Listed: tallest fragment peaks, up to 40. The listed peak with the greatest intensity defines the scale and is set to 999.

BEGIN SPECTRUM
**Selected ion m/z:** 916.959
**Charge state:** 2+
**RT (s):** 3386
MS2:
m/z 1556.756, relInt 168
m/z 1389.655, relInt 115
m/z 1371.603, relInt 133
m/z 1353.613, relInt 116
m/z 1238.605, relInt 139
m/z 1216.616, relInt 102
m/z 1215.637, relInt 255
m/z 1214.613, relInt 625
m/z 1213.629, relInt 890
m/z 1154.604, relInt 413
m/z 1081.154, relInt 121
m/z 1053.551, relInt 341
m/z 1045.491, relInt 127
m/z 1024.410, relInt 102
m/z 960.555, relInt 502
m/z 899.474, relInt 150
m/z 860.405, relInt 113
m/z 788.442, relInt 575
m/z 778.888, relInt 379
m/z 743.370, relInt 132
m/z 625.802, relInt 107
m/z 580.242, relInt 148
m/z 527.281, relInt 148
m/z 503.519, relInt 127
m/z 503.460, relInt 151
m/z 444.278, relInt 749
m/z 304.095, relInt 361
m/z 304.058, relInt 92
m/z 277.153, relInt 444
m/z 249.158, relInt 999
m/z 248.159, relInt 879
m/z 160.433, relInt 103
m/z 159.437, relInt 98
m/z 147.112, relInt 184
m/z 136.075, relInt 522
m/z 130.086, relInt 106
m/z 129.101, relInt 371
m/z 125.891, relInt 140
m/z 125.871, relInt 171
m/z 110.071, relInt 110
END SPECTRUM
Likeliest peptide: not identified
Neutral mass: 1831.903 Da

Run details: Species listed for the study: Mycobacterium tuberculosis and Homo sapiens. Experimental condition: extract: FASP tryptic digest. Enzymatic digestion was performed using trypsin. Mass spectrometer Q Exactive, fragmentation HCD.